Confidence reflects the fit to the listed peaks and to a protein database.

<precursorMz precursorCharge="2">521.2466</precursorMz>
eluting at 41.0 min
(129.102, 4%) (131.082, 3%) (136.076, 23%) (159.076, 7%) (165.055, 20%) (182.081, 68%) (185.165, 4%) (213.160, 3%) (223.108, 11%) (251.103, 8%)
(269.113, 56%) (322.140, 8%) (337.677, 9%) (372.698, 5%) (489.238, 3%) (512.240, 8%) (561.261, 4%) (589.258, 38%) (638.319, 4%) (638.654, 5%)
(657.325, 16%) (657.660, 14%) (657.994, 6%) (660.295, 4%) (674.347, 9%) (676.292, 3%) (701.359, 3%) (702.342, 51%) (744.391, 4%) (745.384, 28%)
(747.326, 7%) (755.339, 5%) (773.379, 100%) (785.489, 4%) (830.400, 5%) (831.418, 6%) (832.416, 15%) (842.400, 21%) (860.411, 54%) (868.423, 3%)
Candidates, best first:
1) GAAASVSASASY (good, 90%)
2) SSREEIASY (speculative, 5%)
The fragments do not clearly separate these candidates.
Modifications: none
Formula: C43H68N12O18
Mass error: +1.1 ppm
Share of listed intensity explained: 68%
Backbone bonds with an ion: 3 of 11
Protein match: Titin (TTN, Q8WZ42)
Protein positions: 393-404
Species: Homo sapiens
Precursor neutral mass: 1040.479 Da
Peak labels, assuming the first:
- y1, 182.081
- y2, 269.113
- b9, 702.342
- b10, 773.379
- b11, 860.411
- y2-H2O, 251.103
- y3-H2O, 322.140
- a9, 674.347
- a10, 745.384
- a11, 832.416
- precursor-H2O++, 512.240
- internal AS-CO, 131.082
- internal AS, 159.076
- Y immonium, 136.076

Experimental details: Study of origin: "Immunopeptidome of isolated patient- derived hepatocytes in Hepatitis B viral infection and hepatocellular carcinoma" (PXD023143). Sample species: Homo sapiens. The sample: extract: HLA-I bound peptides (immunoprecipitation). No protease step here; the peptides were measured undigested. The mass spectrometer used was Orbitrap Fusion Lumos, with HCD as the fragmentation method.